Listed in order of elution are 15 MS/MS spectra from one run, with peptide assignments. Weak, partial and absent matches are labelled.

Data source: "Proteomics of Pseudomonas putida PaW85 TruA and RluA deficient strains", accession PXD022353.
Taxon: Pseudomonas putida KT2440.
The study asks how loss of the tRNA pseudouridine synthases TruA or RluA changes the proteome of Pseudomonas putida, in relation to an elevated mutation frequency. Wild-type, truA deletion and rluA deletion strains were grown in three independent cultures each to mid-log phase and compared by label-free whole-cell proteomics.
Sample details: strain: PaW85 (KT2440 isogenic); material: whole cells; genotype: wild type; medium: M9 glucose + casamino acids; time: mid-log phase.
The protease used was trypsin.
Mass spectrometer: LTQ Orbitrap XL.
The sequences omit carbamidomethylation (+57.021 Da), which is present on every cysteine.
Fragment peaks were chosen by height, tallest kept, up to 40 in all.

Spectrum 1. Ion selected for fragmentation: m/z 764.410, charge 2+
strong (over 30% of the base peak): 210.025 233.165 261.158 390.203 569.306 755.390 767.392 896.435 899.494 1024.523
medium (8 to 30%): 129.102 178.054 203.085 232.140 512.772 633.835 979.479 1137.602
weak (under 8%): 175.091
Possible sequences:
#1 LFEIKENGQHVGR with an M+1 precursor - 99%
Order not fixed by the main ion series: L1-F2, N7-V11, G12-R13
Labelled peaks: [(232.14, "y2"), (233.17, "a2"), (261.16, "b2"), (390.20, "b3"), (512.77, "y9^2+"), (569.31, "y10^2+"), (633.84, "y11^2+"), (755.39, "precursor-NH3^2+"), (767.39, "y7"), (896.44, "y8"), (1024.52, "y9"), (1137.60, "y10")]

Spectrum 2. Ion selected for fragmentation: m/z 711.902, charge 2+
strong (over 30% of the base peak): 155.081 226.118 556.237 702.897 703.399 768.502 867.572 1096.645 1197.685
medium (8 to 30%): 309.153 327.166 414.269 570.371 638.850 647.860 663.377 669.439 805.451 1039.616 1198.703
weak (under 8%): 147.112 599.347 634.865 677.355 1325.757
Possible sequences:
#1 PGATGGDVVVRPAVK - 99%
Order not fixed by the main ion series: G6-D7, P12-V14
Labelled peaks: [(147.11, "y1"), (155.08, "b2"), (226.12, "b3"), (309.15, "b4-H2O"), (327.17, "b4"), (414.27, "y4"), (556.24, "b7"), (570.37, "y5"), (599.35, "y12^2+"), (634.87, "y13^2+"), (638.85, "b14^2+"), (663.38, "y14^2+"), (669.44, "y6"), (702.90, "precursor-H2O^2+"), (703.40, "precursor-NH3^2+"), (768.50, "y7"), (867.57, "y8"), (1039.62, "y10"), (1096.65, "y11"), (1197.69, "y12"), (1325.76, "y14")]

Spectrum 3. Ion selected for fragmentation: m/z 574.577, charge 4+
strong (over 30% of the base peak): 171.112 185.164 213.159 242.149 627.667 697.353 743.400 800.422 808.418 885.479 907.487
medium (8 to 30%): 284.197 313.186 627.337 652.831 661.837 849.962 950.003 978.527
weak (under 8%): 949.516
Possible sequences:
#1 LVALQAVNPSVRDSEIDALRK with an M+1 precursor - 90%
Order not fixed by the main ion series: L1-V2, P9-K21
Labelled peaks: [(171.11, "internal VA"), (185.16, "a2"), (213.16, "b2"), (242.15, "internal LQ"), (284.20, "b3"), (313.19, "internal ALQ"), (743.40, "y13^2+"), (800.42, "y14^2+"), (849.96, "y15^2+"), (885.48, "y16^2+"), (949.52, "y17^2+")]

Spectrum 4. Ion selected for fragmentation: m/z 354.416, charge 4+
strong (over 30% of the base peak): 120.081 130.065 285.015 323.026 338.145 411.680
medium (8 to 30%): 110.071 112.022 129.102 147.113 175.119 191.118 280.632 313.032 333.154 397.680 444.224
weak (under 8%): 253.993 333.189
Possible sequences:
#1 HGDLHDFMQWK with an M+1 precursor - 99%
Order not fixed by the main ion series: H1-H5, M8-Q9
Labelled peaks: [(110.07, "H immonium"), (120.08, "F immonium"), (129.10, "y1-H2O"), (147.11, "y1"), (280.63, "b5^2+"), (333.19, "y2"), (338.15, "b6^2+"), (411.68, "b7^2+"), (444.22, "y3-NH3")]

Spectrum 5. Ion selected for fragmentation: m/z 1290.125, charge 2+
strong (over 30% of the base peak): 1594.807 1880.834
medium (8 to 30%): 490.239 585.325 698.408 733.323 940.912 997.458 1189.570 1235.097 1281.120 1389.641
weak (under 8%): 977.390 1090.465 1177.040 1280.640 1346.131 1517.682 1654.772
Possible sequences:
#1 LLTGAELPEHQAEVIEDQDWER with an M+1 precursor - 70%
#2 LLTADALPEHQAEVIEDQDWER with an M+1 precursor - 20%
Labelled peaks, taking the likeliest candidate: [(490.24, "y3"), (585.33, "b6"), (698.41, "b7"), (733.32, "y5"), (940.91, "y15^2+"), (977.39, "y7"), (997.46, "y16^2+"), (1090.47, "y8"), (1189.57, "y9"), (1280.64, "precursor-H2O^2+"), (1281.12, "precursor-NH3^2+"), (1389.64, "y11"), (1517.68, "y12"), (1654.77, "y13"), (1880.83, "y15")]

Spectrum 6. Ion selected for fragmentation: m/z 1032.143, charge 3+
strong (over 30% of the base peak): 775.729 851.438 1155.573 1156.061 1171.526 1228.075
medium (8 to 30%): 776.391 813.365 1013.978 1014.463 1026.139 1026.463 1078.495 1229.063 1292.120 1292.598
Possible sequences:
#1 EFAYQIWESEGKPVGEEERHWEMAR with an M+1 precursor - 85%
Order not fixed by the main ion series: E1-Y4, S9-K12, P13-R25
Labelled peaks: [(813.37, "y13^2+"), (1013.98, "y17^2+"), (1026.14, "precursor-NH3^3+"), (1078.50, "y18^2+"), (1171.53, "y19^2+"), (1228.08, "y20^2+"), (1292.12, "y21^2+")]

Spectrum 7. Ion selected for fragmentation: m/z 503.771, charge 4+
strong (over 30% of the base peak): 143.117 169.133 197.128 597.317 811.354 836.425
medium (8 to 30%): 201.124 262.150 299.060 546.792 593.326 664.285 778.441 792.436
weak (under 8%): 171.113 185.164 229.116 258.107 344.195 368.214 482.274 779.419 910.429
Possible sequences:
#1 LSKNDFLTELDALGYRR with an M+1 precursor - 80%
#2 LSKDDFLTELDALGYRR - 10%
Labelled peaks, taking the likeliest candidate: [(201.12, "b2"), (368.21, "y6^2+"), (482.27, "y8^2+"), (546.79, "y9^2+"), (597.32, "y10^2+")]

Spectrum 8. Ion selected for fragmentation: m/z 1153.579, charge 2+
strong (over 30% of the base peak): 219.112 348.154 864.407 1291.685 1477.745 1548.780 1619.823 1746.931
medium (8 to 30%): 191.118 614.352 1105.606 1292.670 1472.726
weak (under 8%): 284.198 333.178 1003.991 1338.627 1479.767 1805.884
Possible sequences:
#1 AVLESWAAGEWFTSRPAIADK with an M+1 precursor - 90%
Order not fixed by the main ion series: A1-L3, E4-S5, G9-E10, F12-R15, P16-I18, A19-K21
Labelled peaks: [(284.20, "b3"), (333.18, "y3"), (614.35, "y6"), (1105.61, "y10"), (1291.69, "y11"), (1477.75, "y13"), (1548.78, "y14"), (1619.82, "y15"), (1805.88, "y16")]

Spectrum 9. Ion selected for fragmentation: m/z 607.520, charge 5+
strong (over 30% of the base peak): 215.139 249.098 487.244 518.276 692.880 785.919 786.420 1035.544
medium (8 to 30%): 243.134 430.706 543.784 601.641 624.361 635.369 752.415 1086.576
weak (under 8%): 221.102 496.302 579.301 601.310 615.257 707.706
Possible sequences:
#1 LEAGDEIAISALEHHANLLPWQQLAHR with an M+1 precursor - 85%
Order not fixed by the main ion series: L1-E2, A3-E6, I7-I9, S10-L19, P20-W21, L24-R27
Labelled peaks: [(215.14, "a2"), (243.13, "b2"), (496.30, "y4"), (518.28, "y8^2+"), (615.26, "b6"), (624.36, "y5"), (707.71, "y18^3+"), (752.42, "y6"), (1035.54, "y8")]

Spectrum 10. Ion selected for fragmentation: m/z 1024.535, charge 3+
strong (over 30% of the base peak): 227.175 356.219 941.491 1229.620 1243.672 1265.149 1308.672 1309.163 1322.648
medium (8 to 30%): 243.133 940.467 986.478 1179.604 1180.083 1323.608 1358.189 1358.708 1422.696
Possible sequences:
#1 ILEVSATDIENTQLDGKPLTDLLM(ox)APTR with an M+1 precursor - 60%
Labelled peaks: [(227.18, "b2"), (243.13, "internal LE"), (356.22, "b3"), (1229.62, "y22^2+"), (1243.67, "y11"), (1265.15, "y23^2+"), (1308.67, "y24^2+"), (1309.16, "y24^2+ isotope"), (1358.19, "y25^2+"), (1422.70, "y26^2+")]

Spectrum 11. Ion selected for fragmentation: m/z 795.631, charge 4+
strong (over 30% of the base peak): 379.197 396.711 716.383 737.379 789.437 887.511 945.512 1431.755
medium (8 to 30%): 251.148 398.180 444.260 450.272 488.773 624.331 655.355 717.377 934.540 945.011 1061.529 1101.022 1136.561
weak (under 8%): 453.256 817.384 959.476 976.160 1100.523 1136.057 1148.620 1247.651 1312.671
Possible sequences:
#1 TDFTPDAILDATGLNCPEPVMMLHQHVR with an M+1 precursor - 30%
#2 TDFIPDATLDATGLNCPEPVMMLHQHVR with an M+1 precursor - 25%
Labelled peaks, taking the likeliest candidate: [(624.33, "y10^2+"), (737.38, "y12^2+"), (789.44, "y6"), (817.38, "y13^2+"), (959.48, "y16^2+"), (1247.65, "y10")]

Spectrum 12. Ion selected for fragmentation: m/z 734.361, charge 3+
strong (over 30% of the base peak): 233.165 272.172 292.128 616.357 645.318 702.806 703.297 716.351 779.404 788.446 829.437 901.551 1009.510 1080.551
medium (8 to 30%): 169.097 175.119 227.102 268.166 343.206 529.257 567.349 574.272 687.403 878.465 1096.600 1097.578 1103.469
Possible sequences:
#1 YQVSFDTDFPAVIAACAAPR with an M+2 precursor - 90%
Order not fixed by the main ion series: Y1-Q2, V3-F9, P10-V12, C16-A17
Labelled peaks: [(169.10, "internal PA"), (175.12, "y1"), (268.17, "internal PAV"), (272.17, "y2"), (292.13, "b2"), (343.21, "y3"), (574.27, "y5"), (645.32, "y6"), (716.35, "y7"), (829.44, "y8"), (1009.51, "y19-H2O^2+"), (1096.60, "y11"), (1103.47, "b9")]

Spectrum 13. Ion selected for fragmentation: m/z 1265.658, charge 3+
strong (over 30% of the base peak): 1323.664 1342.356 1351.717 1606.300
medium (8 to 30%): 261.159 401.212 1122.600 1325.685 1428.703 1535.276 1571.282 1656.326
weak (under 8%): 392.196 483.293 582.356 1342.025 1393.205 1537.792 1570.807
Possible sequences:
#1 ILQQVAANVAADCLIATN(deam)TSSLSVTQLAASIEHPER with an M+2 precursor - 85%
Order not fixed by the main ion series: I1-Q4, N8-V9, A11-L22, S23-V24, T25-Q26, L27-H33, P34-R36
Labelled peaks: [(401.21, "y3"), (483.29, "b4"), (582.36, "b5"), (1122.60, "y10"), (1351.72, "y12"), (1393.21, "y26^2+"), (1428.70, "y27^2+"), (1535.28, "y29^2+"), (1537.79, "y14"), (1570.81, "y30^2+"), (1606.30, "y31^2+")]

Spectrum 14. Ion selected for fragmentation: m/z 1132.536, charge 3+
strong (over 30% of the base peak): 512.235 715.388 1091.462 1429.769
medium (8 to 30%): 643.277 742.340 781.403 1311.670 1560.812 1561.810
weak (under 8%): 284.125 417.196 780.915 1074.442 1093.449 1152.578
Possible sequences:
#1 TTDVTGNCELPEGVEMVMPGDNVQM(ox)TVTLIK with an M+1 precursor - 25%
#2 TTDVTGNCELPEGVEMVM(ox)PGDNVQMTVTLIK with an M+1 precursor - 20%
#3 TTDVTGNCELPEGVEM(ox)VMPGDNVQMTVTLIK with an M+1 precursor - 10%
Labelled peaks, taking the likeliest candidate: [(417.20, "b4"), (1074.44, "b10-NH3"), (1091.46, "b10"), (1152.58, "y21^2+")]

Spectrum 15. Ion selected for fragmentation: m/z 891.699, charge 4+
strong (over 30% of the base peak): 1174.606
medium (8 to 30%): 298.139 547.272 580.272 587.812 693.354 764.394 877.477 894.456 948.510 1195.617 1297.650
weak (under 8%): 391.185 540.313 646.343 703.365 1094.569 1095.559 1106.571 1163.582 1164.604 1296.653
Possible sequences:
#1 LAQNLYISAPSMAQHAALACFQPEALAIFEER with an M+3 precursor - 85%
Order not fixed by the main ion series: L1-L5, Y6-Q22, P23-E24, F29-R32
Labelled peaks: [(298.14, "internal PEA"), (540.31, "b5"), (580.27, "y4"), (587.81, "y10^2+"), (693.35, "y5"), (764.39, "y6"), (877.48, "y7"), (948.51, "y8"), (1174.61, "y10")]